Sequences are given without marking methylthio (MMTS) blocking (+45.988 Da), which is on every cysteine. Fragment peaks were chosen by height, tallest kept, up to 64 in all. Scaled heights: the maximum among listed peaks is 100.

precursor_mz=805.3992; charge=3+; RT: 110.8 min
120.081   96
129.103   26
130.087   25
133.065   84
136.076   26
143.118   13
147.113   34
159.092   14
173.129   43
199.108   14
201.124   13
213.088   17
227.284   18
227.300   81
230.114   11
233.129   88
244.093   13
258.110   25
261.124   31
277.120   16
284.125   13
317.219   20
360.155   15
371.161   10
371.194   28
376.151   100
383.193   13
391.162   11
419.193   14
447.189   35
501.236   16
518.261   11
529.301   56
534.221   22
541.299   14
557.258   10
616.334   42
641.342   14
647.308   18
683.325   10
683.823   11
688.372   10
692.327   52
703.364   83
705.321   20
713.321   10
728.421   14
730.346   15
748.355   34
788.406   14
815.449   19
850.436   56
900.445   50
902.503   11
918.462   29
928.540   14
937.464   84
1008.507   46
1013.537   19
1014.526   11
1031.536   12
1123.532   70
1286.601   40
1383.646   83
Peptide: QELFETIGIPYDASFSSPDAVK
ID confidence: secure
Calculated monoisotopic mass: 2413.1689 Da
Intensity explained: 76%
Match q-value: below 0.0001
Stretches of unproven order: Q1-E2, I7-G8, P18-D19, A20-V21
Peaks accounted for:
internal PYD	376.151
F immonium	120.081
internal PY-CO	233.129
y9	937.464
y7	703.364
y13	1383.646
y11	1123.532
y8	850.436
y5	529.301
y13++	692.327
b8-H2O	900.445
y10	1008.507
y6	616.334
y12	1286.601
internal PYDA	447.189
y1	147.113
b6	748.355
internal PY	261.124
b8	918.462
b3	371.194
Y immonium	136.076
y1-H2O	129.103
b2	258.110
y1-NH3	130.087
internal PYDAS	534.221
y3	317.219
b9-H2O	1013.537
b5	647.308
internal PD	213.088
internal FE	277.120
b4-NH3	501.236
b6-H2O	730.346
internal FSSP	419.193
internal PDAV	383.193
internal PDA	284.125
b9	1031.536
b4	518.261
b9-NH3	1014.526
a2	230.114
y13-NH3++	683.823
internal SPDA	371.161
y13-H2O++	683.325

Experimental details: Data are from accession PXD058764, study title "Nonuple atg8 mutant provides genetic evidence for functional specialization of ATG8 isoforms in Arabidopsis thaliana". Sample origin: Arabidopsis thaliana. Recorded for this sample: strain: Col-0; material: seedlings, 7-day-old; extract: streptavidin pull-down of biotinylated proteins, on-bead trypsin digest. Enzymatic digestion was performed using trypsin. The measurements used Orbitrap Exploris 480 as the mass spectrometer and HCD for fragmentation.